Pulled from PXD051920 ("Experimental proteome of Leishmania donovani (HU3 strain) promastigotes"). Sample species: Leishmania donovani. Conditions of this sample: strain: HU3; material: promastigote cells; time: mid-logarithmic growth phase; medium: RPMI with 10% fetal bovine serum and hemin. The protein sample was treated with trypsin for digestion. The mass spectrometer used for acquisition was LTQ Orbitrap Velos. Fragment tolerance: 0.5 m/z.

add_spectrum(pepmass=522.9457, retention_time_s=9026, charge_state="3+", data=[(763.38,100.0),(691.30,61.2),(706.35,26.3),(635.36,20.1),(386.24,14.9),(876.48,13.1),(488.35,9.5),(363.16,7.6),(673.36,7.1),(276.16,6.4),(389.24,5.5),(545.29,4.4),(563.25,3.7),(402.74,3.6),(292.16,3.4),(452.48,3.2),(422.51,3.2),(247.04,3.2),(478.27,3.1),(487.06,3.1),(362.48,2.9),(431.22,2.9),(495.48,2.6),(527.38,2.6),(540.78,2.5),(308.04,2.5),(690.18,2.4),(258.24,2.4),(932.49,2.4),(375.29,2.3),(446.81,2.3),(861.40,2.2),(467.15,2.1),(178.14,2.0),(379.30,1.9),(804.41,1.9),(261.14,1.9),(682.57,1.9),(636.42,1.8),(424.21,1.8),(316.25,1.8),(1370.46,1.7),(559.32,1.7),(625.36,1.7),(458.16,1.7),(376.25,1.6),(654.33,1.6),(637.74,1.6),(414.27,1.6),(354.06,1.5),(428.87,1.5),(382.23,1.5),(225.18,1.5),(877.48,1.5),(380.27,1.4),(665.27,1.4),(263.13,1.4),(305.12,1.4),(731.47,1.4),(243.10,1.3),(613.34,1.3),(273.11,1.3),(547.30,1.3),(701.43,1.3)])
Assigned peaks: 276.16 (y2 +EK), 389.24 (y3 +L), 488.35 (y4 +V), 635.36 (y5 +F), 706.35 (y6 +A), 763.38 (y7 +G), 876.48 (y8 +I), 292.16 (b2 +QY), 563.25 (b5 +SPS), 691.30 (b6 +Q), 804.41 (b7 +I), 402.74 (b7++), 861.40 (b8 +G), 431.22 (b8++), 932.49 (b9 +A), 258.24 (y2-H2O), 545.29 (b5-H2O), 673.36 (b6-H2O), 636.42 (y5 13C), 877.48 (y8 13C)
First choice: QYSPSQIGAFVLEK
Confidence: confident, 99%
Molecular formula: C72H111N17O22
Theoretical neutral mass: 1565.8090 Da
Share of listed intensity explained: 73%
Bonds covered: 9 of 13
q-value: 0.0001
Residues whose order the peaks leave open: Q1-Y2, S3-S5, E13-K14